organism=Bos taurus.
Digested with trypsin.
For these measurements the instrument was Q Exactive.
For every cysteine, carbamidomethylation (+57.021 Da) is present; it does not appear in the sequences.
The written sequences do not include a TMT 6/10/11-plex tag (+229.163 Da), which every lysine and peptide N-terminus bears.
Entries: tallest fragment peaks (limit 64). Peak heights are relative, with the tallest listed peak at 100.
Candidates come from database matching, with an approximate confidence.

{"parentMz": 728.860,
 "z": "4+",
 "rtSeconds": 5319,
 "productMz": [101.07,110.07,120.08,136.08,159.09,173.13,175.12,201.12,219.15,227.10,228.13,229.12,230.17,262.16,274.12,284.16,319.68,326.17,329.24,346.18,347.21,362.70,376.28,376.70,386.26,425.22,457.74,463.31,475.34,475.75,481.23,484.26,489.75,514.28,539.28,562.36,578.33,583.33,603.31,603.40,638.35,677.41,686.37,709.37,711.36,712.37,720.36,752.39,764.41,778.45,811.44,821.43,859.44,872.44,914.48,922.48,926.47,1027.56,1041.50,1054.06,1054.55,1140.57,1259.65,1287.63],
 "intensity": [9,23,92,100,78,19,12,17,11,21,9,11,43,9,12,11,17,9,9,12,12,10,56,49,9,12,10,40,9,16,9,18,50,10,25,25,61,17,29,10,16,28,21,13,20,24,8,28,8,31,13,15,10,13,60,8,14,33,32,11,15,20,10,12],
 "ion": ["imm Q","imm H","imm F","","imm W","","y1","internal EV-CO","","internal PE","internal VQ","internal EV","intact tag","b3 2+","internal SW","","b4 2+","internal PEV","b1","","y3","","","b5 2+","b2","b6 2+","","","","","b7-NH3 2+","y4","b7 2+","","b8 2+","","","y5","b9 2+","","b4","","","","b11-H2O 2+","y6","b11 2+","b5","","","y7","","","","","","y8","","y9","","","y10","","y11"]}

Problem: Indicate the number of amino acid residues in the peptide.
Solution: 23 residues.

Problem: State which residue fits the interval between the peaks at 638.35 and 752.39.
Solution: Taking the difference yields 114.04, in agreement with asparagine (N), residue mass 114.04.

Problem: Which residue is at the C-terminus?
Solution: It is arginine (R).

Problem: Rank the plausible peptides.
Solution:
1. VGHDNPEVQFSWFVDDVEVHTAR: near certain, 99%

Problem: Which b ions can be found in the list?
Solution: b1, b2, b3, b4, b5, b6, b7, b8, b9 and b11.

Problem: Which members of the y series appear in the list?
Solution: y1, y3, y4, y5, y6, y7, y8, y9, y10 and y11.

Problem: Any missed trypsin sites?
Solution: The peptide contains none.